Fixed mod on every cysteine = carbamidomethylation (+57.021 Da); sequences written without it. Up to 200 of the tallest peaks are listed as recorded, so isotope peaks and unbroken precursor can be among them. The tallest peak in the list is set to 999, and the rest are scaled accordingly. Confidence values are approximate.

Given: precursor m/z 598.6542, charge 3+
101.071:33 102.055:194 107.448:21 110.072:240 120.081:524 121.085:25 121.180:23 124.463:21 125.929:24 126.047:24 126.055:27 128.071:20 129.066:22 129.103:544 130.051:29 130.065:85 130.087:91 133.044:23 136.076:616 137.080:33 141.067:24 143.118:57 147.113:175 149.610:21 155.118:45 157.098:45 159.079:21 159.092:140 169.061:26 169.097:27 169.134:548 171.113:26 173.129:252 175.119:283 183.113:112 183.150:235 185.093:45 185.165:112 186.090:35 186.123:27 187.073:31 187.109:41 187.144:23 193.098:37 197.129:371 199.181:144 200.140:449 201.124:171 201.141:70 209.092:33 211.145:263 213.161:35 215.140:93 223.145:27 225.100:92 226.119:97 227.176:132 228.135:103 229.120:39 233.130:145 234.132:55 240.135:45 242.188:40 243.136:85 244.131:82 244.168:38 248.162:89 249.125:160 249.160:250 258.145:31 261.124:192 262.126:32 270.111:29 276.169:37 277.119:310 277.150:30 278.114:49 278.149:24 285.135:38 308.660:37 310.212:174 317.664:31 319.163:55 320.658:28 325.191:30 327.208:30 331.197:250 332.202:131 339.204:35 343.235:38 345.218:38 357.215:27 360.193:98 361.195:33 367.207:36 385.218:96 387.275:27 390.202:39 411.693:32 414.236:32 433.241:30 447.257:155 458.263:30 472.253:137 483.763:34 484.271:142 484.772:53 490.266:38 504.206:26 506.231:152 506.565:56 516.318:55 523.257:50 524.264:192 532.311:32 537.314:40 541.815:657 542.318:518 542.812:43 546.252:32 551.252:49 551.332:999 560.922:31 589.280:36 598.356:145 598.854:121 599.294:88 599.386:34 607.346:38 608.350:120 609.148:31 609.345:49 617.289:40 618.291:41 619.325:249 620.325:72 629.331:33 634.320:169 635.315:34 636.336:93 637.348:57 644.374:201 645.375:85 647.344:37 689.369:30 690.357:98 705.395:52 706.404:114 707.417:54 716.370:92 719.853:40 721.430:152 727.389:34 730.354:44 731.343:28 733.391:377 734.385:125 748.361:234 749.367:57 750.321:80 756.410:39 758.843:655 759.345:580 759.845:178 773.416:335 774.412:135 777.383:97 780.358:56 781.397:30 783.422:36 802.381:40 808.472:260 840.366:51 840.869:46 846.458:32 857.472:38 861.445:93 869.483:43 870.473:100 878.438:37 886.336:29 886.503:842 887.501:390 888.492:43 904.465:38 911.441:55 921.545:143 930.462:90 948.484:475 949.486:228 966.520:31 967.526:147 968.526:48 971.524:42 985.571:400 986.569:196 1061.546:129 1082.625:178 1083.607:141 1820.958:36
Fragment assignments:
147.11,y1 +K
248.16,y2 +T
385.22,y3 +H
472.25,y4 +S
619.33,y5 +F
748.36,y6 +E
861.45,y7 +L
948.48,y8 +S
1061.55,y9 +I
244.13,b2 +DK
357.22,b3 +L
634.32,b5 +YN
317.66,b5++
733.39,b6 +V
129.10,y1-H2O
130.09,y1-NH3
367.21,y3-H2O
730.35,y6-H2O
731.34,y6-NH3
930.46,y8-H2O
629.33,y11-NH3++
226.12,b2-H2O
339.20,b3-H2O
617.29,b5-NH3
308.66,b5-H2O++
716.37,b6-NH3
705.40,a6
390.20,internal LEF
414.24,internal NVIS
490.27,internal LYNV
102.06,Imm-E
110.07,Imm-H
120.08,Imm-F
136.08,Imm-Y
121.09,Imm-F isotope
137.08,Imm-Y isotope
620.33,y5 isotope
749.37,y6 isotope
949.49,y8 isotope
Sequences that fit:
1. DKLYNVISLEFSHTK (0.99)
Modified residues: none
Calculated monoisotopic mass: 1792.9359 Da
Species: Homo sapiens
Probable co-eluting peptide: NLPYVYIPSK [z=2] - b2 228.14, b3 325.19, y3 331.20, y5 607.35, y7 869.48

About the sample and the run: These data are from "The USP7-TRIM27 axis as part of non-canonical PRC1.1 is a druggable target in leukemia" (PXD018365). The sample under study is from Homo sapiens. The sample: strain: K562; genotype: expressing GFP-RING1B; treatment: vehicle (DMSO); extract: GFP-Trap pull-down. The protease used was trypsin. Fragmentation by HCD; spectra measured on Q Exactive.